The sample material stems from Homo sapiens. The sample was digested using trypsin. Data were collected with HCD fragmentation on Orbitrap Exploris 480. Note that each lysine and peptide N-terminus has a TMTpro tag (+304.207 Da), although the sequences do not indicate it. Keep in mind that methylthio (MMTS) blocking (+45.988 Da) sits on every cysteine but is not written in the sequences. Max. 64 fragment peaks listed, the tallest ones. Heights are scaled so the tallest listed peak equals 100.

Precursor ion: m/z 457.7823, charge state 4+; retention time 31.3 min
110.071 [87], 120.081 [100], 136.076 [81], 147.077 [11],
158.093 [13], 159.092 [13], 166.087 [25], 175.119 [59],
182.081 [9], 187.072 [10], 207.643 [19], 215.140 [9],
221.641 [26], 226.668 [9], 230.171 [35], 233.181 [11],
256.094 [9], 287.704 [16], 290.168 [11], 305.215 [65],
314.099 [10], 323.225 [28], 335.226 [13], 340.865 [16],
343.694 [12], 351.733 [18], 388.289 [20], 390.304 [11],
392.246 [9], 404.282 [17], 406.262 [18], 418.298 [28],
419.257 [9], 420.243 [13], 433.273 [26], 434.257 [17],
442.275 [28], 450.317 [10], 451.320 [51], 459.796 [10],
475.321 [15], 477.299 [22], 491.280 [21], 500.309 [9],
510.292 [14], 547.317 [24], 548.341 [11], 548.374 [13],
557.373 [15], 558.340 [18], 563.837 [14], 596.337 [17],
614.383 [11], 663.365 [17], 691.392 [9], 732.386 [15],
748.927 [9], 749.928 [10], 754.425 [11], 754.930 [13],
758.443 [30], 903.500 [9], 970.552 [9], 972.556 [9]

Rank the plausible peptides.
LRQPFFQKR (highly likely, 95%)

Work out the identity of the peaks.
175.119 -> y1, 563.837 -> y6++, 418.298 -> b1, 287.704 -> b2++, 351.733 -> b3++, 158.093 -> y1-NH3, 557.373 -> b2-NH3, 390.304 -> a1, 120.081 -> F immonium, 305.215 -> cleaved tag